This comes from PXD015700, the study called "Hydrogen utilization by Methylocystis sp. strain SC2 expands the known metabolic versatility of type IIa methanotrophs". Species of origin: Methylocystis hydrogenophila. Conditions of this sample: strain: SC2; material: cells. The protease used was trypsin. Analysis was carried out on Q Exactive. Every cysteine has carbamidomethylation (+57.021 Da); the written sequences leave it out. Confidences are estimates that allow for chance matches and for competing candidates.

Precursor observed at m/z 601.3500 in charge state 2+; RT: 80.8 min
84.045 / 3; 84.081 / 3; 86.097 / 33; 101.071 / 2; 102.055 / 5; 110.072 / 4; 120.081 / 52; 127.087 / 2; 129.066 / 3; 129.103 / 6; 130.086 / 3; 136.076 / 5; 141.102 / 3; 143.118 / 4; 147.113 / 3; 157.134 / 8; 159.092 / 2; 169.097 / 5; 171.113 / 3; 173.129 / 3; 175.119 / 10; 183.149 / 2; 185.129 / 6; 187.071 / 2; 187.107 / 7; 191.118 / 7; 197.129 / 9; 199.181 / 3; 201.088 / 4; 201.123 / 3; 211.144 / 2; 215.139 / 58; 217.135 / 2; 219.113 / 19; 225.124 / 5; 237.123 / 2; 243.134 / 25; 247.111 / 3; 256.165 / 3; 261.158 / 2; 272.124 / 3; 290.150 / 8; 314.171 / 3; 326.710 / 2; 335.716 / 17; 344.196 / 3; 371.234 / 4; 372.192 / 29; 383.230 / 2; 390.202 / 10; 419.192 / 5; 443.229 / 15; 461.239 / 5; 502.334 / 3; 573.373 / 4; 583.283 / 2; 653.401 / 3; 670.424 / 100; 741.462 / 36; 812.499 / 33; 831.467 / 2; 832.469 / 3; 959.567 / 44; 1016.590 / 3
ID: EIFAAPATLIR
Assignment confidence: 99%
PTMs: none; Molecular formula: C56H92N14O15; Error: -1.0 ppm; Backbone bonds with an ion: 7 of 10; Source protein: DNA gyrase subunit B (gyrB, A0ABX6EFU8); Measured neutral mass: 1200.685 Da; Residues whose order the peaks leave open: E1-I2, T8-I10
Peak assignments:
84.045: E-H2O immonium
86.097: L/I immonium
102.055: a1
120.081: F immonium
141.102: int. AP-CO
169.097: int. AP
175.119: y1
191.118: int. FA-CO
215.139: a2
219.113: int. FA
225.124: b2-H2O
243.134: b2
261.158: int. IF
290.150: int. FAA
326.710: y6-H2O++
335.716: y6++
371.234: y7++
372.192: b3-H2O
383.230: int. PATL
390.202: b3
443.229: b4-H2O
461.239: b4
502.334: y4
573.373: y5
653.401: y6-NH3
670.424: y6
741.462: y7
812.499: y8
959.567: y9